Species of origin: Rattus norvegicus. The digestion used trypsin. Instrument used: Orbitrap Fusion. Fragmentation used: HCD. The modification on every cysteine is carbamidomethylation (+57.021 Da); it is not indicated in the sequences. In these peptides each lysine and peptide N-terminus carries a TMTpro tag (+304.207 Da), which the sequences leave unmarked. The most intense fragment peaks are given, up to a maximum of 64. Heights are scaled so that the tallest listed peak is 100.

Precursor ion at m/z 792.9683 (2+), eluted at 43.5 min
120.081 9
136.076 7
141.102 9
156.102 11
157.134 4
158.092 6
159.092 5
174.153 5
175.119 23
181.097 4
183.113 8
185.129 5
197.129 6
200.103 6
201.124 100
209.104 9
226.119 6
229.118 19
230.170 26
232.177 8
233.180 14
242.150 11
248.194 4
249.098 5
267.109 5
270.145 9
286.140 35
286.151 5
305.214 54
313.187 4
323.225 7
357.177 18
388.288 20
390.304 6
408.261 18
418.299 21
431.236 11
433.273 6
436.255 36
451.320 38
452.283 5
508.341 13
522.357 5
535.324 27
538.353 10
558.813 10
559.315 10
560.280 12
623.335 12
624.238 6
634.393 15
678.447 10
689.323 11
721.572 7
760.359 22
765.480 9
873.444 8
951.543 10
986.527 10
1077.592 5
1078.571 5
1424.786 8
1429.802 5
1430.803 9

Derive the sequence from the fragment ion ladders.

Precursor record: m/z 792.9683 | charge 2+ | neutral mass 1583.922 Da.

Reading from the C-terminal end, the y series starts at water plus a proton (19.018):
y1 451.320: +432.302 = K(+304.21)
y2 508.341: +57.021 = G
y4 678.447: +170.106 = possibly A + V, or G + L/I (order not shown)
y5 765.480: +87.033 = S
y? 951.543: +186.063 = possibly W, or A + D, or E + G (order not shown)
Gap from the last y ion to MH+: 633.39 = unidentified residues

Reading the b ions from the N-terminus, with a proton (1.007) as the start:
b1 436.255: +435.248 = M with the terminal +304.21
b2 535.324: +99.069 = V
b3 634.393: +99.069 = V
b? 1077.592: +443.199 = unidentified residues
MH+ - H2O - last b ion: 489.33 = possibly G + K(+304.21) (order not shown)

Together the steps give MVV<gap 186.063>S<gap 170.106>GK, with each open stretch written as its mass.

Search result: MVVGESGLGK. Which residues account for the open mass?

Gap 186.063 -> GE (186.064)
Gap 170.106 -> GL (170.106)
The peptide's calculated mass is 1583.920 Da.

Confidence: almost certain, 99%
Assignments:
- 451.320: y1
- 508.341: y2
- 678.447: y4
- 765.480: y5
- 951.543: y7
- 436.255: b1
- 535.324: b2
- 634.393: b3
- 1077.592: b8
- 408.261: a1
- 286.140: int VGE
- 305.214: cleaved tag